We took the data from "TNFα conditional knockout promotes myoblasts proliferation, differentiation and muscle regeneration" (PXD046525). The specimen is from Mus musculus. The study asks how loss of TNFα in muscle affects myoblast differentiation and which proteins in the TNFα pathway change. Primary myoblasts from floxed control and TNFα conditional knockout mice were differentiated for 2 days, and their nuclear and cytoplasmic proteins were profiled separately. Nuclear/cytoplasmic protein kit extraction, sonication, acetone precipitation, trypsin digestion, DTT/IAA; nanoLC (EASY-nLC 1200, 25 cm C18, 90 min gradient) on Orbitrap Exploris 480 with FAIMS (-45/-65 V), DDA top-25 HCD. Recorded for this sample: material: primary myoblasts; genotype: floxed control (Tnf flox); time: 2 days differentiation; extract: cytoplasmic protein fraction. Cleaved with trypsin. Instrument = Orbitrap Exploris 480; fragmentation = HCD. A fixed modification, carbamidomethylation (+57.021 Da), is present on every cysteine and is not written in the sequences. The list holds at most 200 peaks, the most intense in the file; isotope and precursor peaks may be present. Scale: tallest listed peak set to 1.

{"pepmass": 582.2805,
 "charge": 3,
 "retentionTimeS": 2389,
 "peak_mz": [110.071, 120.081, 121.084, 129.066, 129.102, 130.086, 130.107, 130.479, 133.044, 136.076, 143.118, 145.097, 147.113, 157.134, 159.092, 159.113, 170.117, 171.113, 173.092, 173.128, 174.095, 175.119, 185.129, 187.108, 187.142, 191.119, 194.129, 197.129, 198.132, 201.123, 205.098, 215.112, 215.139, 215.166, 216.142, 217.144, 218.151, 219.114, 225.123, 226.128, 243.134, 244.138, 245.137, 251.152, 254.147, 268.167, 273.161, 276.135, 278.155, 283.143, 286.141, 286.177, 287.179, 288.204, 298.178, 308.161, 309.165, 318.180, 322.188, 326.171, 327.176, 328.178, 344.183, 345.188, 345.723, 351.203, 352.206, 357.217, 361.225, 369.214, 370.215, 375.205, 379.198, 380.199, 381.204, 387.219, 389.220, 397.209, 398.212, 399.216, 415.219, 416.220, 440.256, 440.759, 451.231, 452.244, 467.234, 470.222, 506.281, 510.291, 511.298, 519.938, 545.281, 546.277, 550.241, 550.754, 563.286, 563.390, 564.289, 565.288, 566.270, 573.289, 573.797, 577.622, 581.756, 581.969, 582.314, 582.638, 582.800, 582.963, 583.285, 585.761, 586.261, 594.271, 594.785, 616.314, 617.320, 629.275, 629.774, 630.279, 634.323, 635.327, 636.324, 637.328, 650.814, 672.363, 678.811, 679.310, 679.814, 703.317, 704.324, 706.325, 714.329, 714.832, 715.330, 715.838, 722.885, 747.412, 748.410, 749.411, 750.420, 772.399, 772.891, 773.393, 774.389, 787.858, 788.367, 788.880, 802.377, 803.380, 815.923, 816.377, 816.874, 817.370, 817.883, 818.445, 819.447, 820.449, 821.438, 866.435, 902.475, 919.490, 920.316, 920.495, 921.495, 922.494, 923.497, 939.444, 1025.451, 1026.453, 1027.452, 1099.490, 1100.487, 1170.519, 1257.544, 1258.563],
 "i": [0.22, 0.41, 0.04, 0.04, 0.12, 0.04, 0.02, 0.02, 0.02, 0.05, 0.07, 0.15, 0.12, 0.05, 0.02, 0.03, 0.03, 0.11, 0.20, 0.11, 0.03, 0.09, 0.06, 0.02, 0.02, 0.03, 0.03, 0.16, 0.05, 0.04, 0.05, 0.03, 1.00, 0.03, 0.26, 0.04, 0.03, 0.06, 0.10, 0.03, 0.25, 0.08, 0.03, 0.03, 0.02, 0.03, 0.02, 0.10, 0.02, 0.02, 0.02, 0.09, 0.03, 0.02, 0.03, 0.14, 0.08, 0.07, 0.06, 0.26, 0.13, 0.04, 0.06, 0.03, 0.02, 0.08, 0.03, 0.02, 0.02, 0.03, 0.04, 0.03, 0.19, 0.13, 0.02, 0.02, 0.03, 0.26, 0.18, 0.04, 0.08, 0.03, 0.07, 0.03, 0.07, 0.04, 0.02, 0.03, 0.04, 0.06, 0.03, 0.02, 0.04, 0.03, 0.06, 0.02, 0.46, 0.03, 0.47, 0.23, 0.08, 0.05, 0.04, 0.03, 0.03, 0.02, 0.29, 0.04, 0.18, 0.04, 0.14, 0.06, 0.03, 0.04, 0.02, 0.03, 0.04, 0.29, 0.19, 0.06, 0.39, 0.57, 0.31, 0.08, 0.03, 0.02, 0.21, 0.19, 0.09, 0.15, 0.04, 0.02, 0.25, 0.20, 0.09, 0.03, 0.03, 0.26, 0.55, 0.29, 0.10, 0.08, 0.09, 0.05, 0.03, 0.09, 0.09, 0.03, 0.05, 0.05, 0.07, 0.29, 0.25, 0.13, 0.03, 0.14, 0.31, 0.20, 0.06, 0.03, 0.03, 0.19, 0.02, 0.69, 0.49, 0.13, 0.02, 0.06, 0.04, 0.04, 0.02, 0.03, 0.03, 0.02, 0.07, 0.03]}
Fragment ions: y1 at 175.12; y2 at 322.19; y3 at 451.23; y5 at 703.32; y6 at 802.38; y7 at 939.44; y7(2+) at 470.22; y8(2+) at 550.24; y9 at 1170.52; y9(2+) at 585.76; y10 at 1257.54; y10(2+) at 629.28; y11(2+) at 678.81; y12(2+) at 714.33; y13(2+) at 787.86; y14(2+) at 816.38; b2 at 171.11; b3 at 318.18; b4 at 389.22; a2 at 143.12; a4 at 361.23; internal GFA at 276.14; internal GFAV at 375.21; imm H at 110.07; imm F at 120.08; imm C(cam) at 133.04; imm F M+1 at 121.08; y9(2+) M+1 at 586.26; y10(2+) M+1 at 629.77; y10(2+) M+2 at 630.28; y11(2+) M+1 at 679.31; y11(2+) M+2 at 679.81; y5 M+1 at 704.32; y12(2+) M+1 at 714.83; y12(2+) M+2 at 715.33; y12(2+) M+3 at 715.84; y13(2+) M+1 at 788.37; y6 M+1 at 803.38; y14(2+) M+1 at 816.87; y14(2+) M+2 at 817.37
Leading candidate: IGFAVSACHVHDEFR (99%)
Mods: only the fixed ones
Formula: C77H113N23O22S
Cleavages seen: 13 of 14
Another precursor seems to contribute: EITALAPSTMK (2+), giving y1 at 147.11; b2 at 243.13; y2 at 278.16; b3 at 344.18; b4 at 415.22; y5 at 563.29; y6 at 634.32; y7 at 747.41; y8 at 818.45; y9 at 919.49